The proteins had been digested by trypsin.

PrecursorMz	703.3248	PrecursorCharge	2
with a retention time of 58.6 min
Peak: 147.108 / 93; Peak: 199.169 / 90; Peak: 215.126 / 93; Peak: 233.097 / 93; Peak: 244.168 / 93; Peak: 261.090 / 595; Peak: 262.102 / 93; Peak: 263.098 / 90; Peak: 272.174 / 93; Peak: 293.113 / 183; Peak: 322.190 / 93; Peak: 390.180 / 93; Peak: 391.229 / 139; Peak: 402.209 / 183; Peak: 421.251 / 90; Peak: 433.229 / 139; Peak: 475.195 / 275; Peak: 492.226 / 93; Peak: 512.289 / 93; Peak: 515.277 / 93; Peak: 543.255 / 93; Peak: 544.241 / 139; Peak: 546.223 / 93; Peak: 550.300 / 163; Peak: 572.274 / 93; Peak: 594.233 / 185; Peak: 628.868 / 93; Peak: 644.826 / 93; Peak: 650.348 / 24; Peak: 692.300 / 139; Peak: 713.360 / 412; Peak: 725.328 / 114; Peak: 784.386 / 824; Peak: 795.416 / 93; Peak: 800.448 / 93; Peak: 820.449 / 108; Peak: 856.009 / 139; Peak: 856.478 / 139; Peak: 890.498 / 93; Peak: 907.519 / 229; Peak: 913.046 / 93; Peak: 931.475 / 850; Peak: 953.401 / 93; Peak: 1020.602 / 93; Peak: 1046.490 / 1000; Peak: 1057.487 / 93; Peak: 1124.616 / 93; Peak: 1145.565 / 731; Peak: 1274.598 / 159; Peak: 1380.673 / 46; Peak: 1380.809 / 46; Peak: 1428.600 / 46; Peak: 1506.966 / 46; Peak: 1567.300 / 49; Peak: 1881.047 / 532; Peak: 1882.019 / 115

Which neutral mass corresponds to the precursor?
A neutral mass of 1404.635 Da follows from (m/z − 1.00728) × 2.

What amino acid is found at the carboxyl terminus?
Arginine, symbol R.

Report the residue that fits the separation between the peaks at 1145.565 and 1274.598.
Delta = 129.033; match: glutamate (E) (residue mass 129.043).

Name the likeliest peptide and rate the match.
* MEVDFAYEVFR 99%

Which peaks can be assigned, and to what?
mz,ion
233.097,a2
261.090,b2
293.113,internal YE
322.190,y2
421.251,y3
475.195,b4
550.300,y4
713.360,y5
784.386,y6
931.475,y7
1046.490,y8
1145.565,y9
1274.598,y10

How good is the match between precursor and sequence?
The theoretical value, m/z 703.3265, yields a relative error of -2.4 ppm.

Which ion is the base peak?
The signal at m/z 1046.490 is annotated y8: the last 8 residues (DFAYEVFR), charge 1+.

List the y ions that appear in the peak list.
y2, y3, y4, y5, y6, y7, y8, y9 and y10.

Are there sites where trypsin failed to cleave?
Zero missed sites.